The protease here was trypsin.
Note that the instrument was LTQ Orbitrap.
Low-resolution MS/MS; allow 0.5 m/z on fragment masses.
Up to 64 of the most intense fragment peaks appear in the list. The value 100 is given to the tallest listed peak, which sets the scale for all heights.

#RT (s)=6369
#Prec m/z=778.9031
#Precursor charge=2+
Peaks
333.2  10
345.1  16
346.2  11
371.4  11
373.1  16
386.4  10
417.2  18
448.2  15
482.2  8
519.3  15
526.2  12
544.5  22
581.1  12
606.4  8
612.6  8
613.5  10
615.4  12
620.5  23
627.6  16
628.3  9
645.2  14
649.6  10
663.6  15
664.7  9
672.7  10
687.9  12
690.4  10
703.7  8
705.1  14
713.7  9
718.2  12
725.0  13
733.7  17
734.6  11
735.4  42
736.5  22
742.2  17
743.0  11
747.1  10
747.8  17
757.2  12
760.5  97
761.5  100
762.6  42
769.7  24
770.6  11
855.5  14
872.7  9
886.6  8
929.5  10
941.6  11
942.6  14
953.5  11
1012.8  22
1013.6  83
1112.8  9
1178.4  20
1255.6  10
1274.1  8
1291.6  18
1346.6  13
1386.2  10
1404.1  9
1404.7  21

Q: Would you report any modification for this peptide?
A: Yes, specifically a heavy SILAC label on K14.

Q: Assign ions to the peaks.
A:
m/z 417.2: a4
m/z 526.2: b5-H2O
m/z 544.5: b5
m/z 615.4: b6
m/z 855.5: y7
m/z 942.6: y8
m/z 1013.6: y9
m/z 1178.4: b11
m/z 1291.6: b12
m/z 1404.7: b13

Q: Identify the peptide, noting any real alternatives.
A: DLDTVASDMMVLLK(+6) [99%]